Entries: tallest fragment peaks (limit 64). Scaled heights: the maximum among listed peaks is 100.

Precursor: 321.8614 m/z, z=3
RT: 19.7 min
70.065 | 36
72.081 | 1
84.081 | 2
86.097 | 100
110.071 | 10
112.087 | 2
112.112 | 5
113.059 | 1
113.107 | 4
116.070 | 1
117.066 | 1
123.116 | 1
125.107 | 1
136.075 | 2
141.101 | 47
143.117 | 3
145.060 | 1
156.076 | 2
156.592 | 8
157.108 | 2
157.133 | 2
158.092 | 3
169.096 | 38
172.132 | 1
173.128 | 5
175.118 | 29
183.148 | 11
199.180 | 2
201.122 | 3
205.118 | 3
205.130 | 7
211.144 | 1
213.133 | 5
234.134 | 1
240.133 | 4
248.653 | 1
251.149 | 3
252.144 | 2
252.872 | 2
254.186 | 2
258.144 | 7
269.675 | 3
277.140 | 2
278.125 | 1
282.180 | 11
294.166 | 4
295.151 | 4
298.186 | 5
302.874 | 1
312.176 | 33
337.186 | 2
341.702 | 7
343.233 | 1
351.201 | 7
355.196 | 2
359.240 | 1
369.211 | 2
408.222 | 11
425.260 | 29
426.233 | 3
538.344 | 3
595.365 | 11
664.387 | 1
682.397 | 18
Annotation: y1 +R 175.118 | y2 +H 312.176 | y2^2+ 156.592 | y3 +L 425.260 | y3^2+ 213.133 | y4 +L 538.344 | y4^2+ 269.675 | y5 +G 595.365 | y5^2+ 298.186 | y6 +S 682.397 | y6^2+ 341.702 | b2 +[Delta:H(2)C(2)]-AA 169.096 | b3 +L 282.180 | b4 +S 369.211 | b5 +G 426.233 | y1-H2O 157.108 | y1-NH3 158.092 | y2-H2O 294.166 | y2-NH3 295.151 | y6-H2O 664.387 | b4-H2O 351.201 | b5-H2O 408.222 | a1 70.065 | a2 141.101 | a3 254.186 | internal SG-CO 117.066 | internal SG 145.060 | internal LS-CO 173.128 | internal LS 201.122 | internal LSG-H2O 240.133 | internal LH 251.149 | internal LSG 258.144 | imm. L/I 86.097 | imm. H 110.071 | imm. R-NH3 112.087
Match: [Delta:H(2)C(2)]-AALSGLLHR
How sure: 0.85
Competing matches: other, 0.15
PTMs: an acetaldehyde adduct on the N-terminus
Calculated monoisotopic mass: 962.5661 Da
Error: -3.9 ppm
Matched intensity: 87%
Cleavages seen: 7 of 8
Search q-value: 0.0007
From protein: Trifunctional enzyme subunit beta, mitochondrial (Hadhb, Q99JY0)
Protein's organism: Mus musculus

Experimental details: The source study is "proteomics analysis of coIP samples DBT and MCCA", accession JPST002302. The sample under study is from Mus musculus. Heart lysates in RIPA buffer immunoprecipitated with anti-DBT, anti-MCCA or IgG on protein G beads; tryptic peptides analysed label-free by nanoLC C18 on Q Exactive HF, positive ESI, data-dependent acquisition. Recorded for this sample: genotype: wild type; treatment: anti-DBT antibody pull-down. The proteins underwent trypsin digestion. Precursor fragmentation: HCD.